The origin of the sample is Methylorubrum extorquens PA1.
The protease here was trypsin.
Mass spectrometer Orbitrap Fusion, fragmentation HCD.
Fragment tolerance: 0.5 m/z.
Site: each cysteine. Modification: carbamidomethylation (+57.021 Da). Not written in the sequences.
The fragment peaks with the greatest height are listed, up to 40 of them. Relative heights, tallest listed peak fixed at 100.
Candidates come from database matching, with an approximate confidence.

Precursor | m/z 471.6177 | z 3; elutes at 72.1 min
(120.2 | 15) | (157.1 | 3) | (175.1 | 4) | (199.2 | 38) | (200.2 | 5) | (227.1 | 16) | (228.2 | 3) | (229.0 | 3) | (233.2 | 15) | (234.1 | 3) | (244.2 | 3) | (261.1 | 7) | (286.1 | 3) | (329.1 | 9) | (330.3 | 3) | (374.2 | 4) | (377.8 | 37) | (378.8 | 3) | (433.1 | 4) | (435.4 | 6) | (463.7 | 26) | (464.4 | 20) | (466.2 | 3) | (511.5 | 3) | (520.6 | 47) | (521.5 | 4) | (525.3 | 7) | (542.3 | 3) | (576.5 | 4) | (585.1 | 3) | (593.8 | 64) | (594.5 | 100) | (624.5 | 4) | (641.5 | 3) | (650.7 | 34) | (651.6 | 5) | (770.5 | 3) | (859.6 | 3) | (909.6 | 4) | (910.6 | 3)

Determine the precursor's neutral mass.
1411.831 Da. Working: subtract the proton mass 1.00728 from the m/z, then multiply by 3.

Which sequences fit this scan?
ILFLGDIVGRPGR [confident, 99%]

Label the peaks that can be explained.
120.2 -> immonium F; 157.1 -> y1-H2O; 175.1 -> y1; 199.2 -> a2; 227.1 -> b2; 329.1 -> y3; 374.2 -> b3; 377.8 -> y7++; 435.4 -> y8++; 463.7 -> y9++; 520.6 -> y10++; 525.3 -> y5-NH3; 542.3 -> y5; 593.8 -> y11++; 650.7 -> y12++

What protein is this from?
TIGR00282 family metallophosphoesterase (KEC54_13265, A0AAX3WLG8), residues 3 to 15; the same sequence is also encoded elsewhere (other genes: 2).

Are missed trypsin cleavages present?
Zero.

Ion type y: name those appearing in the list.
y1, y3, y5, y7, y8, y9, y10, y11 and y12.

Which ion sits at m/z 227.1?
Peak at m/z 227.1, assigned b2: the first 2 residues (IL), charge 1+.